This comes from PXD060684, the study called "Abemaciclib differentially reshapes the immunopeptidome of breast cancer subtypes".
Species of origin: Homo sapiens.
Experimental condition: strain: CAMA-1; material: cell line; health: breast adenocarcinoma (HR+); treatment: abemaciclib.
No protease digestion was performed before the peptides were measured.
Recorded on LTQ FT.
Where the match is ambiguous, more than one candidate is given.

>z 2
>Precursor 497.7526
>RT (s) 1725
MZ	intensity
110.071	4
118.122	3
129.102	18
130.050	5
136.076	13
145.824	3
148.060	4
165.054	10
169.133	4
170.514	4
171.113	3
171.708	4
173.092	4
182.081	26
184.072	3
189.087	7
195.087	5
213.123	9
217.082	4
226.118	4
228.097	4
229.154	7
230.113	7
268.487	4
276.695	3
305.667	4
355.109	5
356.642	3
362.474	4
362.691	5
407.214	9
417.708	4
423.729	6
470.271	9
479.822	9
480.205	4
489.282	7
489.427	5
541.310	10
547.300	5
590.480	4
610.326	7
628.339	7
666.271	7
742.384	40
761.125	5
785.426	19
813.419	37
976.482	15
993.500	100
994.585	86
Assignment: RAIEASNAY
Match confidence: 0.98
Could also be: none
Formula: C42H67N13O15; Calculated monoisotopic mass: 993.4880 Da; Precursor mass error: +2.7 ppm; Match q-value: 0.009; Protein match: Laminin subunit alpha-5 (LAMA5, O15230); Organism: Homo sapiens
What each peak is: 136.076: imm. Y; 182.081: y1+; 305.667: b6-H2O++; 362.691: b7-H2O++; 407.214: b8++; 470.271: b4+; 541.310: b5+; 610.326: b6-H2O+; 628.339: b6+; 742.384: b7+; 785.426: a8+; 813.419: b8+